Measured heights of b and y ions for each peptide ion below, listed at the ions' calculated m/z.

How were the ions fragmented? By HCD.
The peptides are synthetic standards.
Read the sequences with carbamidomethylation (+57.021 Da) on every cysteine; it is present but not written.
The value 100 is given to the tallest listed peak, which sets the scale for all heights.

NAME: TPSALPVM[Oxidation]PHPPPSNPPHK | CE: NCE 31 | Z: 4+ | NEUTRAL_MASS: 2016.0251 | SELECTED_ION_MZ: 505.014
147.113 15.5 "y1"
191.116 2.4 "y3 2+"
199.108 30.6 "b2"
239.642 29.5 "y4 2+"
284.172 20.7 "y2"
286.140 6.9 "b3"
296.664 1.9 "y5 2+"
357.177 31.3 "b4"
381.224 32.5 "y3"
388.706 1.3 "y7 2+"
437.233 15.2 "y8 2+"
470.261 52.0 "b5"
478.277 100.0 "y4"
484.247 1.7 "y13 3+"
485.759 50.0 "y9 2+"
516.598 43.2 "y14 3+"
524.268 32.8 "b10 2+"
554.288 10.1 "y10 2+"
554.292 10.1 "y15 3+"
567.314 13.6 "b6"
572.795 13.2 "b11 2+"
592.320 16.0 "y5"
602.815 8.9 "y11 2+"
621.321 12.8 "b12 2+"
666.382 23.3 "b7"
676.332 12.7 "y12 2+"
679.352 11.1 "y6"
713.363 2.7 "b14 2+"
725.867 10.4 "y13 2+"
770.385 25.6 "b15 2+"
774.393 47.0 "y14 2+"
776.405 12.8 "y7"
813.417 5.1 "b8"
830.935 2.2 "y15 2+"
873.458 13.4 "y8"
970.510 29.2 "y9"
1047.529 6.4 "b10"
1204.622 4.7 "y11"

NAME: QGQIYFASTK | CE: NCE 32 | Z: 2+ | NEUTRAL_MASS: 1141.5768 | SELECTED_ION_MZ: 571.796
147.113 47.1 "y1"
186.087 17.2 "b2"
248.160 18.9 "y2"
314.146 21.5 "b3"
335.193 26.7 "y3"
406.230 29.1 "y4"
553.298 74.7 "y5"
716.361 100.0 "y6"
829.445 35.3 "y7"
957.504 22.0 "y8"
1014.525 14.3 "y9"

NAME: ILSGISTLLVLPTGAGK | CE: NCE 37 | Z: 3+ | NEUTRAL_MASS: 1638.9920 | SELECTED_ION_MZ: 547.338
147.113 74.3 "y1"
204.134 53.8 "y2"
227.175 60.2 "b2"
484.313 37.3 "b5"
530.293 100.0 "y6"
643.377 66.8 "y7"
672.393 37.3 "b7"
785.477 56.9 "b8"
997.629 38.6 "b10"

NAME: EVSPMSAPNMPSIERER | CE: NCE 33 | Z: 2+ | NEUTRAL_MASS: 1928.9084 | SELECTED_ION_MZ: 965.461
175.119 69.5 "y1"
304.162 10.7 "y2"
460.263 45.3 "y3"
614.809 69.7 "y10 2+"
650.327 13.7 "y11 2+"
807.890 100.0 "y14 2+"
851.406 60.6 "y15 2+"
886.474 39.1 "y7"
900.940 56.1 "y16 2+"
1228.610 39.4 "y10"